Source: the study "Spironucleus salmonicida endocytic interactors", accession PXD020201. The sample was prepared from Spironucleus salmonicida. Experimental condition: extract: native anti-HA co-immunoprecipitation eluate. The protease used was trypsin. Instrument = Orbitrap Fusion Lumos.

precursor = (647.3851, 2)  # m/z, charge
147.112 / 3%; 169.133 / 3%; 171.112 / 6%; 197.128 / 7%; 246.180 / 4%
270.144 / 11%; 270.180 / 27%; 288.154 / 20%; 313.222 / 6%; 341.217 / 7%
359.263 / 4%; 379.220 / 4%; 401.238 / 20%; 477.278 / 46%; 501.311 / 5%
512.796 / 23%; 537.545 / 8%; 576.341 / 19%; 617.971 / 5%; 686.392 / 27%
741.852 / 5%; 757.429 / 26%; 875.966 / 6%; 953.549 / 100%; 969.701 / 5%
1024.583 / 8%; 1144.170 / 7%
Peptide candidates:
1. GLVAPVAGSPAKAR (90%)
Molecular formula: C57H100N18O16; Theoretical neutral mass: 1292.7565 Da; Mass error: -0.6 ppm; Share of listed intensity explained: 70%; Organism: Spironucleus salmonicida; Observed mass: 1292.756 Da; Order not shown by the fragments: G1-L2, P5-V6, G8-R14
Assignments: 953.549 y10, 477.278 y10^2+, 270.180 b3, 686.392 y7, 757.429 y8, 512.796 y11^2+, 1024.583 y11, 341.217 b4, 197.128 int. PV, 171.112 b2, 313.222 a4, 379.220 y8^2+, 169.133 int. PV-CO